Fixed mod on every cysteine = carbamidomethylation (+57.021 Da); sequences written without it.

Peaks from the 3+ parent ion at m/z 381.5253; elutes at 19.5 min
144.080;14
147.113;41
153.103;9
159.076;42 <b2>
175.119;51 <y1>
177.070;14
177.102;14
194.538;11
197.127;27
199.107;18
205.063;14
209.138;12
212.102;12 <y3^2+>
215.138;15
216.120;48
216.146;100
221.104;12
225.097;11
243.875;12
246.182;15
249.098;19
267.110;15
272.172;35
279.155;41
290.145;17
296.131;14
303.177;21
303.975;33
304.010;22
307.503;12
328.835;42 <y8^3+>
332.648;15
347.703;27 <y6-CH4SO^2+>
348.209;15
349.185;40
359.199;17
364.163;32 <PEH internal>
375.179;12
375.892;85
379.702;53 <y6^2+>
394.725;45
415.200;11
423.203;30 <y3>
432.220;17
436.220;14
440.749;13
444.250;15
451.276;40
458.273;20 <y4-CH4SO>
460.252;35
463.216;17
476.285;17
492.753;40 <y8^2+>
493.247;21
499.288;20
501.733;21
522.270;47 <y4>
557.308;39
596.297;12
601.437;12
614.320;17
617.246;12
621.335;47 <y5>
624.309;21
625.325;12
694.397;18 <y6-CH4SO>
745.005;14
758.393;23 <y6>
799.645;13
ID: ASPEHVVM[+15.9949]TR
Probability correct: 99%
Modified residues: oxidation on M8
Theoretical neutral mass: 1141.5550 Da
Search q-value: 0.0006
Protein: Inter-alpha-trypsin inhibitor heavy chain H4 (ITIH4, Q3T052)
Position in protein: 782-791
Species: Bos taurus
Precursor neutral mass: 1141.554 Da

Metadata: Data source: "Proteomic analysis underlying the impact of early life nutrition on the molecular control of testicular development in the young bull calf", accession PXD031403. Material from Bos taurus was analysed. Sample conditions: material: testes parenchyma. Digestion of the proteins employed trypsin. The instrument was Q Exactive, and the fragmentation method was HCD.